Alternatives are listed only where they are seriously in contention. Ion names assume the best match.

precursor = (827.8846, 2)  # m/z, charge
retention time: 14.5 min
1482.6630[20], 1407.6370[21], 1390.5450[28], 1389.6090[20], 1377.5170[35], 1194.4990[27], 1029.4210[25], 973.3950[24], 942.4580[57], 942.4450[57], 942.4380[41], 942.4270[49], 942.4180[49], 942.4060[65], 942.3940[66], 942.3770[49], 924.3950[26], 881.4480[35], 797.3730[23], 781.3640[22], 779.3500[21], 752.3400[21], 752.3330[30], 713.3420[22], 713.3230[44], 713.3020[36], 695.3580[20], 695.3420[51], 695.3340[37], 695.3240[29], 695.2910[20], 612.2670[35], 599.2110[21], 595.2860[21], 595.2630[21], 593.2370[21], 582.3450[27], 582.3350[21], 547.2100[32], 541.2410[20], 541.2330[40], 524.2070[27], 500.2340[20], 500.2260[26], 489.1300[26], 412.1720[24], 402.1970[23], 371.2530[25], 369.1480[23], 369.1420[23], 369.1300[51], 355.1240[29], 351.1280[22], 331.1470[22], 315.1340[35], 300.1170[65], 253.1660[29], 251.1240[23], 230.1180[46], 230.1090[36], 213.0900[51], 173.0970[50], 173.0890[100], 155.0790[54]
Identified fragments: y2 (173.0890), y3 (230.1180), y5 (402.1970), y10 (942.4180), b7 (713.3420), b9 (881.4480), b15 (1482.6630), y2-18 (155.0790), y10-18 (924.3950), b7-18 (695.3340), b14-18 (1407.6370)
Putative IDs:
1. NVPDSSLPAENEATGPG, probability 90%
Modifications: none
Monoisotopic mass: 1653.7482 Da
Mass error: +3.9 ppm
Matched intensity: 20%
Cleavages seen: 5 of 16
Observed mass: 1653.755 Da
Order not shown by the fragments: N1-L7, P8-A9, E10-E12, A13-T14, P16-G17

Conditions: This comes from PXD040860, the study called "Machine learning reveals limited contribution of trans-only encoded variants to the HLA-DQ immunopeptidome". Taxonomy: Homo sapiens. Sample conditions: run type: fraction series; strain: IHW09031; material: HLA-homozygous B lymphoblastoid cells; medium: RPMI with 15% fetal bovine serum and sodium pyruvate; extract: HLA-DQ-bound peptides (SPVL3 antibody affinity eluate); fraction: RP-HPLC fraction 18. Peptides analyzed as is, no protease digest. Recorded on TripleTOF 5600.